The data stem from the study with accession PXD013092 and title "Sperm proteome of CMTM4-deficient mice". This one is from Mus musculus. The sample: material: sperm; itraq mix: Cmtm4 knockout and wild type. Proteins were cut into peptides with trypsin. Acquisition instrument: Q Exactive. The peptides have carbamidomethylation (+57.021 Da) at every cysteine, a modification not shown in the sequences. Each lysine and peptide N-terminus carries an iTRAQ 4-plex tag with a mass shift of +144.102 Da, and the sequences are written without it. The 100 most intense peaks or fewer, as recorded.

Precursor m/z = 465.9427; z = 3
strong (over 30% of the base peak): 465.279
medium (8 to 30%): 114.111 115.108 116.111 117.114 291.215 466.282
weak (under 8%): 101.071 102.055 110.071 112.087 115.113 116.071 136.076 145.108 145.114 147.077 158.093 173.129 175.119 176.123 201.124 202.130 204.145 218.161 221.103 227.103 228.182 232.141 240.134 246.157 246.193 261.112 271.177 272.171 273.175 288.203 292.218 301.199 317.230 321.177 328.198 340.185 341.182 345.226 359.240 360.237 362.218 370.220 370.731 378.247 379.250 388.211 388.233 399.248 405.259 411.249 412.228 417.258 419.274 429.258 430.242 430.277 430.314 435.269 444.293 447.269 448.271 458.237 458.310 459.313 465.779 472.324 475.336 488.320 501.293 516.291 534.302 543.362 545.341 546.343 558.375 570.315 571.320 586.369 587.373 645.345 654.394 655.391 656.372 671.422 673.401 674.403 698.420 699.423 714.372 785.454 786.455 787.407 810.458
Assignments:
y1 +R	175.119
y2 +L	288.203
y4 +SI	488.320
y5 +G	545.341
y6 +Q	673.401
y7 +H	810.458
b1 +T	246.157
b2 +V	345.226
b3 +L	458.310
b4 +Q	586.369
b5²⁺ +H	362.218
y1-NH3	158.093
y2-NH3	271.177
y6-NH3	656.372
y6-H2O²⁺	328.198
a1	218.161
a2	317.230
a3	430.314
a4	558.375
imm. Q	101.071
imm. H	110.071
imm. R-NH3	112.087
whole tag	145.108
tag reporter	114.111
tag reporter	115.108
tag reporter	115.113
tag reporter	116.111
tag reporter	117.114
y1 13C	176.123
b3 13C	459.313
y5 13C	546.343
b4 13C	587.373
y6 13C	674.403
Suggested sequence: TVLQHQGSILR
Confidence: high, 99%
Close rivals: n/a
Formula: C58[13C]3H106N19[15N]O17
Calculated mass: 1394.8116 Da
Share of listed intensity explained: 26%
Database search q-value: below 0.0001
Neutral mass: 1394.806 Da
Order not fixed by the main ion series: S8-I9